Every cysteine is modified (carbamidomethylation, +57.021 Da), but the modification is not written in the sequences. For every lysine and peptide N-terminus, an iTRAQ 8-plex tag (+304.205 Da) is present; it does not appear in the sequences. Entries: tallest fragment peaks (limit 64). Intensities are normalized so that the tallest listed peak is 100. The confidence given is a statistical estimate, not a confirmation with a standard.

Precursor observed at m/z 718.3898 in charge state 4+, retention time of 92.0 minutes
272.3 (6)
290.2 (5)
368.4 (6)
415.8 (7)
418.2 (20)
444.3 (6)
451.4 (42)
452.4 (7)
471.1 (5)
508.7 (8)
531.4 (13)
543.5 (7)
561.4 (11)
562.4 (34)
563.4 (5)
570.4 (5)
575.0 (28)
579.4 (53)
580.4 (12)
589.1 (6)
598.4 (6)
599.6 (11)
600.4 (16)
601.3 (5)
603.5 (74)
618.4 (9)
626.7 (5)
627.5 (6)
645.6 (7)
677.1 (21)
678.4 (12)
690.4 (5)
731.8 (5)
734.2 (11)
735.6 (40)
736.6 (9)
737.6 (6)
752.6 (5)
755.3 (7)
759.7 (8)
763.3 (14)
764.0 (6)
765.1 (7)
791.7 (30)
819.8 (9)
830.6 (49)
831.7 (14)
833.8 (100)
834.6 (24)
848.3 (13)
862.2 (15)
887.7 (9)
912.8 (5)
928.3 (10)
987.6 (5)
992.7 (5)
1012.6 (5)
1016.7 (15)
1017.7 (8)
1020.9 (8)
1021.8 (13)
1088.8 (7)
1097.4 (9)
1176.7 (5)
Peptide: ILSVIGECLDNFGPGCVGVQK
Match confidence: 0.99
Mods: only the fixed ones
Monoisotopic mass: 2869.5291 Da
Mass error: +0.3 ppm
Share of listed intensity explained: 79%
Cleavages seen: 16 of 20
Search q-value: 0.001
Protein match: Mitochondrial poly(A) polymerase (Mtpap, D3ZPN5)
Location: 305-325
Labelled peaks: 290.2 is y(2)²⁺, 368.4 is y(4)²⁺, 418.2 is b(1) or y(5)²⁺, 451.4 is y(1), 452.4 is y(1) iso1, 531.4 is b(2), 561.4 is y(2)-H2O, 562.4 is y(2)-NH3, 563.4 is y(2)-NH3 iso1, 575.0 is y(8)²⁺, 579.4 is y(2), 580.4 is y(2) iso1, 600.4 is b(3)-H2O, 601.3 is b(3)-H2O iso1, 603.5 is y(9)²⁺, 618.4 is b(3), 677.1 is y(10)²⁺, 678.4 is y(3), 734.2 is y(11)²⁺, 735.6 is y(4), 736.6 is y(4) iso1, 791.7 is y(12)²⁺, 830.6 is b(5), 831.7 is b(5) iso1, 833.8 is b(12)²⁺, 834.6 is y(5), 848.3 is y(13)²⁺, 862.2 is b(13)²⁺, 887.7 is b(6), 928.3 is y(14)²⁺, 992.7 is y(15)²⁺, 1016.7 is b(7), 1017.7 is b(7) iso1, 1097.4 is b(18)²⁺, 1176.7 is b(8)

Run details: The sample was sourced from Rattus rattus. Experimental condition: material: INS-1E insulinoma cells; strain: INS-1E. Proteolysis was carried out with trypsin. The instrument in this experiment was LTQ Orbitrap Velos; ions were fragmented by CID. Fragments were measured at unit resolution, so match them within 0.5 m/z.